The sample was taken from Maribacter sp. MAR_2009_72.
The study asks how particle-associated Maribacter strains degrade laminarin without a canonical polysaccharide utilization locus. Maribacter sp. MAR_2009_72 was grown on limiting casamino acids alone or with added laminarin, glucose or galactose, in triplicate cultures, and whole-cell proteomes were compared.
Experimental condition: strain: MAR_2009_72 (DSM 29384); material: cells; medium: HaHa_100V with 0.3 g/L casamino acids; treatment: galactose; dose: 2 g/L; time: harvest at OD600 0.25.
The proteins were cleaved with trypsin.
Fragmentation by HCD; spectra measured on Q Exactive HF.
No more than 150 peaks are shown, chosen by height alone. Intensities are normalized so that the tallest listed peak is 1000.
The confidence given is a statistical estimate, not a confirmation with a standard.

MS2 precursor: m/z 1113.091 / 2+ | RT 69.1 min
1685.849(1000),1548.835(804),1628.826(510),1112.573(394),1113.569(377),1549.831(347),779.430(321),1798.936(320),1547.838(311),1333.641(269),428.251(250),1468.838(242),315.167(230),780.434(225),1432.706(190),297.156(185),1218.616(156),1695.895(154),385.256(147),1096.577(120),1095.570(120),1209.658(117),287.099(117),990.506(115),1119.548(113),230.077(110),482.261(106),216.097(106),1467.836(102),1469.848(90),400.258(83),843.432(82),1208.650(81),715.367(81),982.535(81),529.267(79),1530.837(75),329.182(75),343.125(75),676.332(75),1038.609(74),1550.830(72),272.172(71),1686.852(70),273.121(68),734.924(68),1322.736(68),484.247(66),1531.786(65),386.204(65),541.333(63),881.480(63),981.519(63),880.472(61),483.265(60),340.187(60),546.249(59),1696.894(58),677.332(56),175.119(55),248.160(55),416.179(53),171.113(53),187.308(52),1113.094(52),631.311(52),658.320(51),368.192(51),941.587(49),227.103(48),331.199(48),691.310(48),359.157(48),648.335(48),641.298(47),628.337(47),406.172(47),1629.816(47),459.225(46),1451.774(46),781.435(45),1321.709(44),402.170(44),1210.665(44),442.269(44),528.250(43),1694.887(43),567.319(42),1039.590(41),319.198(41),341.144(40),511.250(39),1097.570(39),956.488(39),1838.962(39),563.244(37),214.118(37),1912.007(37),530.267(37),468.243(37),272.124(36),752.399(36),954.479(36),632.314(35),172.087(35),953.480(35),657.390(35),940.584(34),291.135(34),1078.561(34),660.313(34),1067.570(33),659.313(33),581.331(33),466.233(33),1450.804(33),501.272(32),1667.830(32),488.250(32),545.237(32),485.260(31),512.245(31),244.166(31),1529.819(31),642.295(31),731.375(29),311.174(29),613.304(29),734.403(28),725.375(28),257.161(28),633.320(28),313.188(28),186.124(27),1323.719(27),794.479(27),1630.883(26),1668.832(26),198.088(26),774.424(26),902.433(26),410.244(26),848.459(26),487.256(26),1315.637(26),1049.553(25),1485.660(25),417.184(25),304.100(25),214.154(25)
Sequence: unknown